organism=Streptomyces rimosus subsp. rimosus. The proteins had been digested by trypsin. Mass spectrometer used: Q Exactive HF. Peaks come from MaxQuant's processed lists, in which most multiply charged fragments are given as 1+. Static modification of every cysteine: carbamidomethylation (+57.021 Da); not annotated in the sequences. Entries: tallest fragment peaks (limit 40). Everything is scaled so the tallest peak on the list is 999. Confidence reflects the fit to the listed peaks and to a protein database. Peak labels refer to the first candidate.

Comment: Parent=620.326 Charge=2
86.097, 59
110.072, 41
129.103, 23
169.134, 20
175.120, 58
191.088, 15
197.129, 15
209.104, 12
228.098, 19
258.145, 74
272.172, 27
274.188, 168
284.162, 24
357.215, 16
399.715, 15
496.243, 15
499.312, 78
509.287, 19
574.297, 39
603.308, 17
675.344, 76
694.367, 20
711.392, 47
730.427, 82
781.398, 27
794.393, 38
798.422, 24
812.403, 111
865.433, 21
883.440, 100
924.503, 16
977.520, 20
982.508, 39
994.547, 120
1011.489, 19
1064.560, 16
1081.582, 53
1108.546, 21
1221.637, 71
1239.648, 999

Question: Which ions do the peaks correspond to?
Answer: 1239.648: p, 994.547: y9, 499.312: y4, 175.120: y1, 1081.582: y10, 711.392: y6, 272.172: y2, 781.398: y7-NH3, 798.422: y7, 977.520: y9-NH3, 694.367: y6-NH3, 228.098: b3-H2O, 1064.560: y10-NH3, 399.715: y7^2+

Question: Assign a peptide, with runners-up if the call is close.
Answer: GTSPVSPDARPR
Probability correct: 99%